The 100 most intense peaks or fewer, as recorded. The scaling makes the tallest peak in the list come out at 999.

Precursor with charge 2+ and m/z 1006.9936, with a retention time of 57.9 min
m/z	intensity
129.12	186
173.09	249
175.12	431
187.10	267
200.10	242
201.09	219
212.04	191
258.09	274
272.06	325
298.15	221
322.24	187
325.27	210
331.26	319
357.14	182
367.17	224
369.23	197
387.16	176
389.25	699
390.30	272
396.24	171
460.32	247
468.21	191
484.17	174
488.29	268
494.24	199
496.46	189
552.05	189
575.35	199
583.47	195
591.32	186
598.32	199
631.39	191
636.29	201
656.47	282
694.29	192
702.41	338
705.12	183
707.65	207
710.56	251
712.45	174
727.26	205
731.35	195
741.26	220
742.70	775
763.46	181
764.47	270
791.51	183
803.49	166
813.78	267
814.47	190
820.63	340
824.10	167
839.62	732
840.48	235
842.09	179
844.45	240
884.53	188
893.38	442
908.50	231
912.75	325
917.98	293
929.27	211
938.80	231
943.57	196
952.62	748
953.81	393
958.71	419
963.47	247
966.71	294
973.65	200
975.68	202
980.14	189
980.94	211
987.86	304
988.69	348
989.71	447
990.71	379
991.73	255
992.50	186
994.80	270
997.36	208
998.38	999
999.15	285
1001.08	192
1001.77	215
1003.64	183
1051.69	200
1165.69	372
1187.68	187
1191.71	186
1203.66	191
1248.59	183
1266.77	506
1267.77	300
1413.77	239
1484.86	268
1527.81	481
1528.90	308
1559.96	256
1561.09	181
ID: EAGEVNFTNVLHNQEGVR
Estimated probability: 99%
Next best: none
Elemental formula: C85H133N27O30 | Calculated mass: 2011.9712 Da | Share of listed intensity explained: 32% | Backbone bonds with an ion: 13 of 17 | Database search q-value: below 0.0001 | Protein's organism: Toxoplasma gondii
Annotated peaks:
m/z 175.12: y1
m/z 331.26: y3
m/z 460.32: y4
m/z 702.41: y6
m/z 839.62: y7
m/z 952.62: y8
m/z 1051.69: y9
m/z 1165.69: y10
m/z 583.47: y10^2
m/z 1266.77: y11
m/z 1413.77: y12
m/z 707.65: y12^2
m/z 1527.81: y13
m/z 764.47: y13^2
m/z 258.09: b3
m/z 387.16: b4
m/z 369.23: b4-18
m/z 468.21: b5-18
m/z 173.09: a2
m/z 998.38: precursor-18^2
m/z 840.48: y7 isotope
m/z 953.81: y8 isotope
m/z 1267.77: y11 isotope
m/z 1528.90: y13 isotope

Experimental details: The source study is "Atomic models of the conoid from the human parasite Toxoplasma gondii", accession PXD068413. Sample from Toxoplasma gondii. Proteolysis was carried out with trypsin. Instrument | Orbitrap Eclipse. Low-resolution MS/MS; allow 0.5 m/z on fragment masses.